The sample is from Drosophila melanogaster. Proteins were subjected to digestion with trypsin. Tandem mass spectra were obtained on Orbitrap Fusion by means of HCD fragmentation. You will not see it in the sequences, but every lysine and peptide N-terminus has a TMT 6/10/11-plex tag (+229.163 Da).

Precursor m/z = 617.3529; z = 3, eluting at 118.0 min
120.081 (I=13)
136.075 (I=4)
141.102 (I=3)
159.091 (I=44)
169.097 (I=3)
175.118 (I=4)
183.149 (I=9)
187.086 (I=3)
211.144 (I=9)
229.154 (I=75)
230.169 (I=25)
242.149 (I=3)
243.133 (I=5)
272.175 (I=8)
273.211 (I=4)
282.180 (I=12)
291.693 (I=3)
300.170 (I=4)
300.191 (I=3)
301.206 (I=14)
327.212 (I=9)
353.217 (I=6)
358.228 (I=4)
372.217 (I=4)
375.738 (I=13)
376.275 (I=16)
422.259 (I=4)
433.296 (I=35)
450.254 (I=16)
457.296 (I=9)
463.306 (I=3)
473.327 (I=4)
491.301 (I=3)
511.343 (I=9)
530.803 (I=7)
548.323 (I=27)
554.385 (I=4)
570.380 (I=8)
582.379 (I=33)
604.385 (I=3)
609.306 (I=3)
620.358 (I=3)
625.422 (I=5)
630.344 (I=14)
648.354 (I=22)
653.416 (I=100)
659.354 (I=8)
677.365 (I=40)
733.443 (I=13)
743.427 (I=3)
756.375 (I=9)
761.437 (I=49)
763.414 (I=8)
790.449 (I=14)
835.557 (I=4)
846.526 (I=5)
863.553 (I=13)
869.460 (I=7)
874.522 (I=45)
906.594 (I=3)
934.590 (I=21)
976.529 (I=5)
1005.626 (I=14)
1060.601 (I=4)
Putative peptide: GYPTLLWIEDGK
Estimated confidence: confident, 99%
Modifications: only the fixed ones | Calculated monoisotopic mass: 1849.0391 Da | Explained intensity: 47% | Precursor neutral mass: 1849.037 Da
Ion assignments: imm Y (136.08), imm W (159.09), cleaved tag (230.17), internal IE (243.13), internal LW-CO (272.18), internal LW (300.17), y1 (376.28), a2 (422.26), y2 (433.30), b2 (450.25), y3 (548.32), a4 (620.36), b4-H2O (630.34), b4 (648.35), y4-H2O (659.35), y4 (677.37), a5 (733.44), b5-H2O (743.43), b5 (761.44), y5 (790.45), a6 (846.53), b6 (874.52), y6 (976.53), b7 (1060.60)